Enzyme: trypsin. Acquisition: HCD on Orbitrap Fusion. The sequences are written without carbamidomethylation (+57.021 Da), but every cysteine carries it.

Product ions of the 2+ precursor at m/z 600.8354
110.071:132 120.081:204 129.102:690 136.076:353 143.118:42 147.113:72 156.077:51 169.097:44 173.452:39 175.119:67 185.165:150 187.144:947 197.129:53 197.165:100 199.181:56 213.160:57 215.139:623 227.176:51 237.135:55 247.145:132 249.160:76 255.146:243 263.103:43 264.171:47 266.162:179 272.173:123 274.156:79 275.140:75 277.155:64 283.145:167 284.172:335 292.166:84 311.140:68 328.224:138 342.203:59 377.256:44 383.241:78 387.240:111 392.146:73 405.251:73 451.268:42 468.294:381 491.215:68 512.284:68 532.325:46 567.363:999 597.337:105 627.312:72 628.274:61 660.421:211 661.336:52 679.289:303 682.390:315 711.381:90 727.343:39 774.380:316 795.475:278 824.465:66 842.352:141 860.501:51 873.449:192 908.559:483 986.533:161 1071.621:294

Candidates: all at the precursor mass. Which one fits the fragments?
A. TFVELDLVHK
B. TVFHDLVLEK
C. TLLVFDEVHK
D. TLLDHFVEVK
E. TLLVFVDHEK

Final answer: C, TLLVFDEVHK. Count the b and y ions that match: 3 for A, 1 for B, 10 for C, 5 for D and 7 for E.

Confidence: 0.99
Labelled peaks: a2 (187.144) | y1-H2O (129.102) | b2 (215.139) | y2 (284.172) | y6 (774.380) | Imm-F (120.081) | y7 (873.449) | y2-H2O (266.162) | y8 (986.533) | b3 (328.224) | Imm-H (110.071) | y3 (383.241) | FDE internal (392.146) | y5 (627.312) | y1 (147.113) | VFDE internal (491.215) | y4 (512.284) | b2-H2O (197.129)
Likely co-fragmented peptide: KYLLDVPVPR (2+), giving y1 (175.119) | y2 (272.173) | b2 (292.166) | b3 (405.251) | y4 (468.294) | y5 (567.363) | y6 (682.390) | y7 (795.475) | y8 (908.559) | y9 (1071.621)